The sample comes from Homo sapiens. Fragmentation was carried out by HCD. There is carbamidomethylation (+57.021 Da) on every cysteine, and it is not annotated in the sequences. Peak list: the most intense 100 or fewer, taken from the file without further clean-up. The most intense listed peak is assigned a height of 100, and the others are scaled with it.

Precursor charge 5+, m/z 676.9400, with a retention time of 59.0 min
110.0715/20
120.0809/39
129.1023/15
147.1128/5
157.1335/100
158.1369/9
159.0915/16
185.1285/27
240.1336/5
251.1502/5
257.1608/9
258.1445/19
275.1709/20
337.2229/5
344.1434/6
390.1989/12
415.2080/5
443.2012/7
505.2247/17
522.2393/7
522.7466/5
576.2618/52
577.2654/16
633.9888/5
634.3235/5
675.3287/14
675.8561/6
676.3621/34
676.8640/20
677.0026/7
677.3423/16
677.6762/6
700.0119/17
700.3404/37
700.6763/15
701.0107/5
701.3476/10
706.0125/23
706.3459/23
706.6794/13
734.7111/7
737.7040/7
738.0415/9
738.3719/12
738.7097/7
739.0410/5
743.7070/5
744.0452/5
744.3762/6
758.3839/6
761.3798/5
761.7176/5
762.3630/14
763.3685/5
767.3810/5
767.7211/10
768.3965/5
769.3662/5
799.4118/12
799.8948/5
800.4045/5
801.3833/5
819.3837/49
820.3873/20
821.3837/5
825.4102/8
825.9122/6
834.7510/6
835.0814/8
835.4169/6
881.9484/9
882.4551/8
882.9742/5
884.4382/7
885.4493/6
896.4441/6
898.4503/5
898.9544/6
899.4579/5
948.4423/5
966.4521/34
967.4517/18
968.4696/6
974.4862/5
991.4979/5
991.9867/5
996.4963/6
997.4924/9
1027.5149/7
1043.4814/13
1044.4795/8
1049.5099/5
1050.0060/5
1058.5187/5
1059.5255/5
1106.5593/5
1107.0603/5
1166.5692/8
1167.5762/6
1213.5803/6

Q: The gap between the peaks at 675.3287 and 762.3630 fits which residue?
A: The residue matching the gap of 87.0343 is serine (S), residue mass 87.0320.

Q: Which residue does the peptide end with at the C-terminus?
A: The residue is lysine (K).

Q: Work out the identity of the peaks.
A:
147.1128,y1 +K
275.1709,y2 +Q
390.1989,y3 +D
505.2247,y4 +D
576.2618,y5 +A
675.3287,y6 +V
762.3630,y7 +S
819.3837,y8 +G
966.4521,y9 +F
1166.5692,y11 +SL
898.4503,y16^2
991.4979,y17^2 +W
700.3404,b6
1213.5803,b11
257.1608,y2-18
258.1445,y2-17
948.4423,y9-18
129.1023,a1
251.1502,internal HL
344.1434,internal VED
443.2012,internal FTGH
110.0715,Imm-H
120.0809,Imm-F
159.0915,Imm-W
577.2654,y5 iso1
701.3476,b6 iso1
763.3685,y7 iso1
820.3873,y8 iso1
821.3837,y8 iso2
898.9544,y16^2 iso1
899.4579,y16^2 iso2
967.4517,y9 iso1
1167.5762,y11 iso1

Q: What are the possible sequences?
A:
#1 (carb)-IFTGHTAVVEDVSWHLLHESLFGSVADDQK (98%)

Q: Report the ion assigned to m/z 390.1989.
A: The identity of the m/z 390.1989 peak is y3: the last 3 residues (DQK), charge 1+.

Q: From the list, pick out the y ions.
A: y1, y2, y3, y4, y5, y6, y7, y8, y9, y11, y16 and y17.

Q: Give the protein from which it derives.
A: Histone-binding protein RBBP4 (RBBP4, Q09028), residues 222 to 251.